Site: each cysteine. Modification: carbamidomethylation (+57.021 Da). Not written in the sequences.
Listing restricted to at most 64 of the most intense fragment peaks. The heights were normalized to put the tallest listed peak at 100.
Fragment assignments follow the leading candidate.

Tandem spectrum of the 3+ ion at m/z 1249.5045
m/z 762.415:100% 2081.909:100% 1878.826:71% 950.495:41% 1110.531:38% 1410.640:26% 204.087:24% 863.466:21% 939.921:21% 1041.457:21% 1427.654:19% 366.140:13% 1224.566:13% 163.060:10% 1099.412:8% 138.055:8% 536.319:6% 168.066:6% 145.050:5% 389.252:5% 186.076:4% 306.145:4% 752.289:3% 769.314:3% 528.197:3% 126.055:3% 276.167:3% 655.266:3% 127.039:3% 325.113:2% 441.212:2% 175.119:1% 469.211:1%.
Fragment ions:
138.06 HexNAc fragment
168.07 HexNAc-2H2O
175.12 y1
186.08 HexNAc-H2O
204.09 HexNAc
276.17 y2
306.15 b3
366.14 HexHexNAc
389.25 y3
441.21 a4
469.21 b4
528.20 Hex2HexNAc
536.32 y4
655.27 b6
752.29 b7-17
762.42 y6
769.31 b7
863.47 y7
939.92 Y0^2+
950.50 y8
1041.46 Y1^2+
1099.41 b10-18
1110.53 y9
1224.57 y10
1410.64 y12
1878.83 Y0
2081.91 Y1
Top candidate: TGFYGEN[+1866.6875]CSTPEFLTR isolated at M+1 [0.90]
Molecular formula: C154H237N27O78S
Backbone bonds with an ion: 11 of 15
Neutral mass: 3745.492 Da (M+1 peak)

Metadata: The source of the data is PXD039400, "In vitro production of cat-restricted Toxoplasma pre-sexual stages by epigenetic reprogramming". Organisms in this study: Homo sapiens and Toxoplasma gondii RH. The study tests whether the transcription factors AP2XII-1 and AP2XI-2 repress merozoite genes in Toxoplasma tachyzoites. Human fibroblasts were infected with an RH strain in which both factors carry auxin-inducible degrons. The cells were treated with indole-3-acetic acid for 24, 32 or 48 h or mock-treated, and whole-proteome changes were measured in three biological replicates per condition. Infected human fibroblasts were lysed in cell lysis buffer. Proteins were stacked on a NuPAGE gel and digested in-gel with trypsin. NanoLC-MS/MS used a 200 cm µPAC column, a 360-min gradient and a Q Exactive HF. The digestion used trypsin. Note that the instrument was Q Exactive HF.